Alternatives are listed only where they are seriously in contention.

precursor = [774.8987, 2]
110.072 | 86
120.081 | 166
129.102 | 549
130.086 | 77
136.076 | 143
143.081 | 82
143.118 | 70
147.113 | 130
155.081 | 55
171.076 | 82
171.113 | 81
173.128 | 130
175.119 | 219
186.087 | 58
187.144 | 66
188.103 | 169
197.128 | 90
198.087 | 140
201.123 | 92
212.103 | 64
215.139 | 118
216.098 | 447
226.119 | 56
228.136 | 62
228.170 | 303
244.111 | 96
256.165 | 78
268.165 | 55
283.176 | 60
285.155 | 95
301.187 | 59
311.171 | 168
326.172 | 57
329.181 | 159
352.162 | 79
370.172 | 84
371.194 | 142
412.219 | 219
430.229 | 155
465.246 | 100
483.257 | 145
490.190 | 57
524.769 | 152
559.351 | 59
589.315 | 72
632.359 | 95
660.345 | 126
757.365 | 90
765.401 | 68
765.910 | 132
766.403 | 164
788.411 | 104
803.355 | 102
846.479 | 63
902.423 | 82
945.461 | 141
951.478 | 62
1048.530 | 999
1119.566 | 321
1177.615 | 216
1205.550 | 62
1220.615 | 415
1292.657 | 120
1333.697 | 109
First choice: NTLTAPYNDLEAVK, 0.99
Theoretical neutral mass: 1547.7831 Da; Mass error: -0.2 ppm; Intensity explained: 61%; Bond coverage: 7 of 13; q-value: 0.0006; Measured neutral mass: 1547.783 Da; Residues the ladder does not order: N1-T2, N8-V13
Interpreted peaks: 129.10: y_1-H2O, 130.09: y_1-NH3, 136.08: imm(Y), 143.12: int(AV-CO), 147.11: y_1, 171.11: int(AV), 187.14: int(TL-CO), 188.10: a_2, 197.13: int(TL-H2O), 198.09: b_2-H2O, 215.14: int(TL), 216.10: b_2, 228.17: y_2-H2O, 301.19: a_3, 311.17: b_3-H2O, 329.18: b_3, 412.22: b_4-H2O, 430.23: b_4, 483.26: b_5-H2O, 490.19: int(PYND), 524.77: y_9 2+, 788.41: y_7, 951.48: y_8, 1048.53: y_9, 1119.57: y_10, 1220.62: y_11, 1333.70: y_12

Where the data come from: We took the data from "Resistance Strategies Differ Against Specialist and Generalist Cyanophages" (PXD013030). The proteins underwent trypsin digestion. Peptides were fragmented with HCD and the spectra were recorded on Q Exactive.